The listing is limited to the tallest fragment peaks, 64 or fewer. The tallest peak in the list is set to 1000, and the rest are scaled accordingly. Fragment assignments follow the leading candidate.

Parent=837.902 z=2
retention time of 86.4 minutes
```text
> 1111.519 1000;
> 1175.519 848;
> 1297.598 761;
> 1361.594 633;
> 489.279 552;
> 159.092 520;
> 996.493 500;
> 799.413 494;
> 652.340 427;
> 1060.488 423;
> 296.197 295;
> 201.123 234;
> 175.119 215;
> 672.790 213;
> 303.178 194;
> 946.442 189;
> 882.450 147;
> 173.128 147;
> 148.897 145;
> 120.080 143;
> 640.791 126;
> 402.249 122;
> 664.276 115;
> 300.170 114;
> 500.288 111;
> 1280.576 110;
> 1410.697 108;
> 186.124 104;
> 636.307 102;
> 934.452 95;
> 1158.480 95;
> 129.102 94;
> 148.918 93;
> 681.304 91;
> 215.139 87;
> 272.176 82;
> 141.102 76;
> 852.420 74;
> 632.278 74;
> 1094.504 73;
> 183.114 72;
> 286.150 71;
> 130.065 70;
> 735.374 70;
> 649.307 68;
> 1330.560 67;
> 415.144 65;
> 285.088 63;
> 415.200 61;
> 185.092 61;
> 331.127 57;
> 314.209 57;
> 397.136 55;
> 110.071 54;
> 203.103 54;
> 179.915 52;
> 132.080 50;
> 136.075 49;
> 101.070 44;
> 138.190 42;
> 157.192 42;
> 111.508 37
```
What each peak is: {"y1+": 175.12, "y2+": 303.18, "y3+": 402.25, "y4+": 489.28, "y5+": 652.34, "y6+": 799.41, "y7+": 946.44, "y8+": 1060.49, "y9+": 1175.52, "y10+": 1361.59, "y10++": 681.30, "b2+": 201.12, "b3+": 314.21, "b4+": 500.29, "y2-NH3+": 286.15, "y7-CH4SO+": 882.45, "y8-CH4SO+": 996.49, "y9-CH4SO+": 1111.52, "y9-NH3+": 1158.48, "y10-CH4SO+": 1297.60, "y10-CH4SO++": 649.31, "y10-NH3++": 672.79, "b2-H2O+": 183.11, "b3-H2O+": 296.20, "a2+": 173.13, "IW-CO internal": 272.18, "IW internal": 300.17, "IWD internal": 415.20, "Q immonium": 101.07, "F immonium": 120.08, "Y immonium": 136.08, "W immonium": 159.09}
Peptide call: LSIWDNM[Oxidation]FYSVQR
Probability: 0.99
Modifications: oxidation on M7; Share of listed intensity explained: 79%; Protein's organism: Toxoplasma gondii; Measured neutral mass: 1673.789 Da; Order not fixed by the main ion series: L1-S2

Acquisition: The sample analysed here came from Toxoplasma gondii ME49. Sample conditions: strain: ME49; extract: in-gel tryptic digest. Digestion enzyme: trypsin. Which instrument? Orbitrap Eclipse.